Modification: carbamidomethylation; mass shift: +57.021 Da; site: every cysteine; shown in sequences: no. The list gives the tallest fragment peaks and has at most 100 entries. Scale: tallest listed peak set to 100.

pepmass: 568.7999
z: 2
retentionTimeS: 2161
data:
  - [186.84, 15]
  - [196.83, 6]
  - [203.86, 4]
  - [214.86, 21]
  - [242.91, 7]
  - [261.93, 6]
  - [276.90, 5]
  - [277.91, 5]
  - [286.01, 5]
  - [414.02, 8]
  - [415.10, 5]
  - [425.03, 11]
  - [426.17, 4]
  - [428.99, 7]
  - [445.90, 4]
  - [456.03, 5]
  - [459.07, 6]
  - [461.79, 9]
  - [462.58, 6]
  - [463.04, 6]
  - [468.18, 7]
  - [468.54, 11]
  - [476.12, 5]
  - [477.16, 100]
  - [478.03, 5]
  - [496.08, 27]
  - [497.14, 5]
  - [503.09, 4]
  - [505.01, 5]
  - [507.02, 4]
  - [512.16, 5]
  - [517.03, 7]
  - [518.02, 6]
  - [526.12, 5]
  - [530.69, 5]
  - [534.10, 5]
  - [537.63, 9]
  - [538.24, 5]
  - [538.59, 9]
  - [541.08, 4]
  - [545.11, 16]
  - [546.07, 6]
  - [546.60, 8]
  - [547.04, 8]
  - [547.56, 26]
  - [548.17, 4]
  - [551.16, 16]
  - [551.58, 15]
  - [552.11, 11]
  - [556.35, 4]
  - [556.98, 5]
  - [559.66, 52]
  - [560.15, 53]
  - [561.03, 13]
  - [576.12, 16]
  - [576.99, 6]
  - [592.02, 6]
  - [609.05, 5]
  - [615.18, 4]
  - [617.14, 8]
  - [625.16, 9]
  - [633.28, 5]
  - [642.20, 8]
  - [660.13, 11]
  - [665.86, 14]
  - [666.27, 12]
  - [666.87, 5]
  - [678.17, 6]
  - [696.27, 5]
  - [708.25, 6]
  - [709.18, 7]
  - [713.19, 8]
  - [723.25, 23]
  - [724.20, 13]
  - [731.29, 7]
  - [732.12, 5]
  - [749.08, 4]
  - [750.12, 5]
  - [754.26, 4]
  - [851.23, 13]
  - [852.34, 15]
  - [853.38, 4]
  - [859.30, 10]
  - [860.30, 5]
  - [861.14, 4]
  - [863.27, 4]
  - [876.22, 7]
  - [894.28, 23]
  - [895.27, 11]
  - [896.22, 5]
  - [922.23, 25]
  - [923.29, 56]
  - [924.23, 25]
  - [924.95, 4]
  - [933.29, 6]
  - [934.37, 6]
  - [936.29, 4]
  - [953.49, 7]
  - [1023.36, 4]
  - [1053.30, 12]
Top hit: LTAQFVSADGK
Conf.: 0.99
Runners-up: n/a
Mass error: -1.8 ppm | Share of listed intensity explained: 33% | Precursor neutral mass: 1135.585 Da | Order not fixed by the main ion series: S7-D9, G10-K11
Assigned peaks: 186.84 -> a2 or y2-NH3, 203.86 -> y2, 214.86 -> b2, 286.01 -> b3, 414.02 -> b4, 459.07 -> y5-H2O, 461.79 -> y9++, 477.16 -> y5, 478.03 -> y5 isotope, 559.66 -> parent-H2O++, 576.12 -> y6, 576.99 -> y6 isotope, 642.20 -> b6-H2O, 660.13 -> b6, 723.25 -> y7, 724.20 -> y7 isotope, 851.23 -> y8, 922.23 -> y9, 933.29 -> b9, 1023.36 -> y10

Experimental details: The sample material stems from Rhizobium cf. leguminosarum. Sample conditions: material: whole cell lysate; treatment: sulfoquinovose. Digestion protease: trypsin. Setup: LTQ Orbitrap Elite, CID. Fragment masses are of low resolution, good to about 0.5 m/z.